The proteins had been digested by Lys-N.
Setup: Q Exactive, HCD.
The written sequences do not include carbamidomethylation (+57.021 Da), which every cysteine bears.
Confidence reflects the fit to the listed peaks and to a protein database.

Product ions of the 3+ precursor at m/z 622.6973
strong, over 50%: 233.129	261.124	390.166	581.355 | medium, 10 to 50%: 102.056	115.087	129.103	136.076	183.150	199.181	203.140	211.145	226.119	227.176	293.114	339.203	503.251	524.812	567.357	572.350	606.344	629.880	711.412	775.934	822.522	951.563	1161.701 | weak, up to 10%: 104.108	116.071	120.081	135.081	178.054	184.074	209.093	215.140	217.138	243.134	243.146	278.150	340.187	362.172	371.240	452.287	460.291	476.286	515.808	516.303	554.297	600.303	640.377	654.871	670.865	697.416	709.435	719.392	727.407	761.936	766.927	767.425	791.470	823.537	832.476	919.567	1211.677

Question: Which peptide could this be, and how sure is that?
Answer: KNKPQLLEPLPYELIA (confidence 99%)

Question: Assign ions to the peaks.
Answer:
  102.056 imm. E
  136.076 imm. Y
  203.140 y2
  226.119 b2-NH3
  243.146 b2
  339.203 int PQL
  340.187 int LEP
  371.240 b3
  390.166 int PYE
  452.287 int PQLL
  476.286 b8²⁺
  503.251 int LPYE
  515.808 b9-H2O²⁺
  516.303 b9-NH3²⁺
  524.812 b9²⁺
  572.350 b10-H2O²⁺
  581.355 b10²⁺
  600.303 int PLPYE
  629.880 b11²⁺
  709.435 b6
  711.412 b12²⁺
  766.927 b13-H2O²⁺
  767.425 b13-NH3²⁺
  775.934 b13²⁺
  822.522 b7
  832.476 b14²⁺
  951.563 b8
  1161.701 b10

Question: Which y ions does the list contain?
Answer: y2.

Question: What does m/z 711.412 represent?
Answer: The signal at m/z 711.412 is annotated b12²⁺: the first 12 residues (KNKPQLLEPLPY), charge 2+.